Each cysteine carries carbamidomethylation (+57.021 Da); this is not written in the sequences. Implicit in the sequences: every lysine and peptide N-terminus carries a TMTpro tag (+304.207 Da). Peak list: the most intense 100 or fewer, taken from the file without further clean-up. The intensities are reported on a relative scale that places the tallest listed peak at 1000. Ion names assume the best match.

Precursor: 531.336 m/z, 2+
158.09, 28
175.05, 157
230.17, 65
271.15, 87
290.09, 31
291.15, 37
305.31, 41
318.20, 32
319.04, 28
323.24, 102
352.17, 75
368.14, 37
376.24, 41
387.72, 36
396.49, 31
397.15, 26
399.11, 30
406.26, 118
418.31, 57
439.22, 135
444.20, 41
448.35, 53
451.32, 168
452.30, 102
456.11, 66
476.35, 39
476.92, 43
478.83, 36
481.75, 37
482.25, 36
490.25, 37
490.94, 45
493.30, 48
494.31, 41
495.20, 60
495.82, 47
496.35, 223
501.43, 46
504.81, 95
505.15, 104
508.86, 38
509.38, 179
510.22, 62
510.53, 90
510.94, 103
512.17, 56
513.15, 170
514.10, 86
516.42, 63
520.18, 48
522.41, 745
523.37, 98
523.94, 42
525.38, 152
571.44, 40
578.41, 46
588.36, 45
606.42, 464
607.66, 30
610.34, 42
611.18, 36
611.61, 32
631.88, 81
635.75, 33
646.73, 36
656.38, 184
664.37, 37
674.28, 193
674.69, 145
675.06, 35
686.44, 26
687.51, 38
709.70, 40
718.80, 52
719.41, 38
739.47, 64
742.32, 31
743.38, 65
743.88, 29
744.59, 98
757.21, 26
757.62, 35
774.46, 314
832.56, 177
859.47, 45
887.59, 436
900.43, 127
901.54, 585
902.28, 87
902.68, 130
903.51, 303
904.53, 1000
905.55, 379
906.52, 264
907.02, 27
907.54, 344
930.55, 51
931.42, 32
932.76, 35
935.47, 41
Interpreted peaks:
ion	m/z
y1+ +R	175.05
y6+	656.38
b1+ +T	406.26
b2+ +S	493.30
b3+ +L	606.42
b5+ +PA	774.46
b6+ +L	887.59
y1-NH3+	158.09
y2-NH3+	271.15
y4-NH3+	439.22
b3-H2O+	588.36
a3+	578.41
parent-H2O++	522.41
Peptide: TSLPALR
Confidence: strong
Cleavages seen: 5 of 6 | Neutral mass: 1060.657 Da | Order not fixed by the main ion series: P4-A5

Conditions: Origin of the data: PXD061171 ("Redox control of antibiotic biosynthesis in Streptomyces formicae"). Taxon: Streptomyces formicae. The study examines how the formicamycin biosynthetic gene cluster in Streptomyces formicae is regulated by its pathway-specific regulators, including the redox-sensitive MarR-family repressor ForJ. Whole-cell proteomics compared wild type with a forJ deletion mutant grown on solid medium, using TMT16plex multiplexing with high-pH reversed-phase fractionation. Sample details: material: whole-cell biomass; medium: SFM agar; time: 5 days growth. Digestion of the proteins employed trypsin. Fragmentation: CID; instrument: Orbitrap Eclipse. Fragment masses are of low resolution, good to about 0.5 m/z.